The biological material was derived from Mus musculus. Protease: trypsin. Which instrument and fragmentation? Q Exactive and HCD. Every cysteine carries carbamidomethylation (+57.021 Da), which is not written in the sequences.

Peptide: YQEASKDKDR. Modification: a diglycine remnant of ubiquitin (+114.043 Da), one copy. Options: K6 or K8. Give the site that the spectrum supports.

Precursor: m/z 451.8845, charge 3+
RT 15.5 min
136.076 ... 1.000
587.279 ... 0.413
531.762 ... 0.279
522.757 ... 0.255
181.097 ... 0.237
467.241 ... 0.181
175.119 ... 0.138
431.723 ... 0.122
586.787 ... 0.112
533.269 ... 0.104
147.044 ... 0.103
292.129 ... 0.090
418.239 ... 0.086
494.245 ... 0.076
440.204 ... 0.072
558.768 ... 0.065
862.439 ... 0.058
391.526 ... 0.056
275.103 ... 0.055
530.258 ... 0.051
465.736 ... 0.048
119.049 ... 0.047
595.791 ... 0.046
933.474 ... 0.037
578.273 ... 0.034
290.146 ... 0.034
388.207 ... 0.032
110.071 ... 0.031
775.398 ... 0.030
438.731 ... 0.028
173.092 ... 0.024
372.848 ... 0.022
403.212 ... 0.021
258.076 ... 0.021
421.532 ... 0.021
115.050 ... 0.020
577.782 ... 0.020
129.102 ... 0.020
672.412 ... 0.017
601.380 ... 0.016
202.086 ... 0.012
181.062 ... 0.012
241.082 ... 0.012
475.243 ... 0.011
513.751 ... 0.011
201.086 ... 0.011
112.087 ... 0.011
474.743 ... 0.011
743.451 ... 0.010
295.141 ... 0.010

A modification at K6 accounts for y3 at 418.239 and y4 at 533.269, whereas one at K8 does not. The modification sits at K6, so the peptide is YQEASK(gg)DKDR.

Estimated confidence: 99%
Assignments: [(136.08, "imm Y"), (587.28, "y9-NH3++"), (531.76, "y8++"), (522.76, "y8-H2O++"), (467.24, "y7++"), (175.12, "y1"), (431.72, "y6++"), (586.79, "y9-H2O++"), (533.27, "y4"), (292.13, "b2"), (418.24, "y3"), (862.44, "y6"), (275.10, "b2-NH3"), (530.26, "int. EASK(gg)"), (595.79, "y9++"), (933.47, "y7"), (290.15, "y2"), (388.21, "y5++"), (775.40, "y5"), (173.09, "int. EA-CO"), (201.09, "int. EA"), (112.09, "imm R-NH3")]